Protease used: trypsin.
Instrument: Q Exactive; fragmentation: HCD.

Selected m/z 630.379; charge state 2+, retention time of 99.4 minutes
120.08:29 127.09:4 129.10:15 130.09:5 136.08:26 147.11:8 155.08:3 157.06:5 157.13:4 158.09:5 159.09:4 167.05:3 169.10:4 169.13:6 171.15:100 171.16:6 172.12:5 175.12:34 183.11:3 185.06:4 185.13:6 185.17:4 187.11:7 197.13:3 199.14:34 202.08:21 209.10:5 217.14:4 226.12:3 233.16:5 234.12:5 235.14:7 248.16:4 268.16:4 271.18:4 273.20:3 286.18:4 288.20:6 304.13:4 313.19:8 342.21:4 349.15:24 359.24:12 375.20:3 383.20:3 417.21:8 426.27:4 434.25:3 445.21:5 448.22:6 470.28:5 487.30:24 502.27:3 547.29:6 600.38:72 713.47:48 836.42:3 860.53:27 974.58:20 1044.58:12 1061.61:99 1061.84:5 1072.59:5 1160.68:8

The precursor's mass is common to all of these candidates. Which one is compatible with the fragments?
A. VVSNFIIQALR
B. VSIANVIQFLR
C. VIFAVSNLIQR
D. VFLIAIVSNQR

The answer is A.

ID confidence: 99%
Matched peaks:
175.12  y1
288.20  y2
359.24  y3
487.30  y4
600.38  y5
713.47  y6
860.53  y7
974.58  y8
1061.61  y9
1160.68  y10
199.14  b2
286.18  b3
547.29  b5
158.09  y1-NH3
271.18  y2-NH3
342.21  y3-NH3
470.28  y4-NH3
1044.58  y9-NH3
268.16  b3-H2O
383.20  b4-NH3
171.15  a2
157.13  internal AL-CO
169.10  internal VS-H2O
185.13  internal AL
187.11  internal VS
202.08  internal SN
313.19  internal IQA
349.15  internal SNF
375.20  internal NFI
426.27  internal IIQA
448.22  internal VSNF
120.08  imm F